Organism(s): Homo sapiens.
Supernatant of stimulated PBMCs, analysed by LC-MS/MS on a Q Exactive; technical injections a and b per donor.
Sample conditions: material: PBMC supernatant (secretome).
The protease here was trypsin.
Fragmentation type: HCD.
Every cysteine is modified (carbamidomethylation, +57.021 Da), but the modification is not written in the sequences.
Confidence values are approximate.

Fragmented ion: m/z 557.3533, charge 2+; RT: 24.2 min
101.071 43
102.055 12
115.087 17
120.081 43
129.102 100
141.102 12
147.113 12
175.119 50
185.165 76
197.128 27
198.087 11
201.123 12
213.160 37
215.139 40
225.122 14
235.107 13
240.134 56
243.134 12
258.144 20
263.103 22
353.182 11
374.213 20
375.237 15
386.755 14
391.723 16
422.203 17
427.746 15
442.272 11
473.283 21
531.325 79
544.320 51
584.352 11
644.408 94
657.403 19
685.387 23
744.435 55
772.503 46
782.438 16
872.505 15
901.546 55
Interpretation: VLEKLGVTVR, almost certain, 99%
Mods: none | Theoretical neutral mass: 1112.6917 Da | Cleavages seen: 6 of 9 | Taxon: Homo sapiens | Order not fixed by the main ion series: V1-L2, G6-V7, T8-V9
Fragment ions:
| m/z | ion |
|---|---|
| 102.06 | immonium E |
| 175.12 | y_1 |
| 185.17 | a_2 |
| 213.16 | b_2 |
| 240.13 | int(GVT-H2O) |
| 258.14 | int(GVT) |
| 375.24 | y_3 |
| 386.76 | y_7^2 |
| 442.27 | y_8-H2O^2 |
| 531.33 | y_5 |
| 644.41 | y_6 |
| 772.50 | y_7 |
| 901.55 | y_8 |